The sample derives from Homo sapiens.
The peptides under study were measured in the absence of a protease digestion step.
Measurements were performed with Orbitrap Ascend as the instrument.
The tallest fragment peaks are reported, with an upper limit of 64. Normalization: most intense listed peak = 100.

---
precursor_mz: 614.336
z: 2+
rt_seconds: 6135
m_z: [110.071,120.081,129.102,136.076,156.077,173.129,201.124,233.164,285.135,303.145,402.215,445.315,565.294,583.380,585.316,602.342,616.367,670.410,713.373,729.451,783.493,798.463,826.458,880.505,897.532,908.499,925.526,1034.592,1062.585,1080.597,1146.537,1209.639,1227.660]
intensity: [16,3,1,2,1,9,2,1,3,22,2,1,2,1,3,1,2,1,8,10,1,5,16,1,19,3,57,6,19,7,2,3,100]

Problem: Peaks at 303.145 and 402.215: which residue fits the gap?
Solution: They sit 99.070 apart, and that matches valine (V) (residue mass 99.068).

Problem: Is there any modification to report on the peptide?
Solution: No reportable modification.

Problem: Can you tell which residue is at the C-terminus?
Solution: Phenylalanine (F).

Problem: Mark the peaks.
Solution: y2 = 303.15 | y3 = 402.22 | b4 = 585.32 | b5 = 713.37 | b6 = 826.46 | b7 = 925.53 | b8 = 1062.59 | y2-H2O = 285.14 | b7-NH3 = 908.50 | a6 = 798.46 | a7 = 897.53 | a8 = 1034.59 | prec = 1227.66 | Imm-H = 110.07 | Imm-F = 120.08

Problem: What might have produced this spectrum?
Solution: RLWEQLVHF, 99%